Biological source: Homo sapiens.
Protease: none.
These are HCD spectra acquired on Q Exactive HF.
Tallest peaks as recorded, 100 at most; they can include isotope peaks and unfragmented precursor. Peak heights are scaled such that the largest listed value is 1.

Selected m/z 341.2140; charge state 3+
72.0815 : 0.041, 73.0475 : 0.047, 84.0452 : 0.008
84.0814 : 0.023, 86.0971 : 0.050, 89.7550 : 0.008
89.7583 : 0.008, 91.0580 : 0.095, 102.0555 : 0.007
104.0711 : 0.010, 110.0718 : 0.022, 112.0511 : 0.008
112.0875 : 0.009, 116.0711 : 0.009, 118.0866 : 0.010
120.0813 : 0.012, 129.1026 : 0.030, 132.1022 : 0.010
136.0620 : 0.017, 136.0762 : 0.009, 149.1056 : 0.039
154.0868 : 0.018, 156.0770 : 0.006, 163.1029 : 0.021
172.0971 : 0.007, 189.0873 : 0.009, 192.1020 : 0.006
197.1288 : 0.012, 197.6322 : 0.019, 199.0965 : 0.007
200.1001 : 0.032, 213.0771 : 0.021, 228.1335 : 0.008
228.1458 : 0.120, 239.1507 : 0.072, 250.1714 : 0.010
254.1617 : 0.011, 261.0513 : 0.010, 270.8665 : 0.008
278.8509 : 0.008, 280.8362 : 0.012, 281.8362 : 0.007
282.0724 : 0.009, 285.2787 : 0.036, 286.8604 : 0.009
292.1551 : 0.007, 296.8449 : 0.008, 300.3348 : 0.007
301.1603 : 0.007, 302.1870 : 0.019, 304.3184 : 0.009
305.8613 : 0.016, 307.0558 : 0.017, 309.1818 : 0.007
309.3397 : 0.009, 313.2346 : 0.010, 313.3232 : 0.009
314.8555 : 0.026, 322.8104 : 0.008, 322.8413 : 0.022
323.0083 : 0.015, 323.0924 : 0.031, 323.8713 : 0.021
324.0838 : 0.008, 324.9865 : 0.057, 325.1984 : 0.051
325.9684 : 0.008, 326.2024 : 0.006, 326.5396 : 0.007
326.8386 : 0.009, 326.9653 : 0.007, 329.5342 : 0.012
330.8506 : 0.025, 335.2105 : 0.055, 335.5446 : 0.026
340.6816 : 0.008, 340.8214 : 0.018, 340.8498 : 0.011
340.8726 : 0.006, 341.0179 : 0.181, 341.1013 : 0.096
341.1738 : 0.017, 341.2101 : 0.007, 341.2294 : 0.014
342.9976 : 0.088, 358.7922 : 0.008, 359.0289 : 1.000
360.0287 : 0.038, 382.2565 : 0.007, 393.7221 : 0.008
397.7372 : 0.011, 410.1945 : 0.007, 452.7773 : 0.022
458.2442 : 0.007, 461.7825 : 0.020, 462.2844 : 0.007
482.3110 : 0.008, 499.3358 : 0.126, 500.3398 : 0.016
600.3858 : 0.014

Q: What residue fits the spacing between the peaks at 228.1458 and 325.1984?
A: It works out to 97.0526, which fits proline (P) (residue mass 97.0528).

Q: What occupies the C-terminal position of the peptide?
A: Valine (V)

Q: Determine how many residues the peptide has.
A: Length: 9 residues.

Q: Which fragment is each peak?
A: 118.0866 = y1 +V, 499.3358 = y4 +PRK, 250.1714 = y4++, 600.3858 = y5 +T, 228.1458 = b2 +RA, 325.1984 = b3 +P, 163.1029 = b3++, 452.7773 = b8++, 482.3110 = y4-NH3, 335.2105 = precursor-H2O+++, 72.0815 = imm. V, 84.0814 = imm. K-NH3, 112.0875 = imm. R-NH3, 326.2024 = b3 M+1, 335.5446 = precursor-H2O+++ M+1, 500.3398 = y4 M+1

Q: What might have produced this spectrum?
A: RAPPTPRKV (secure, 99%)

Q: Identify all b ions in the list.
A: b2, b3 and b8.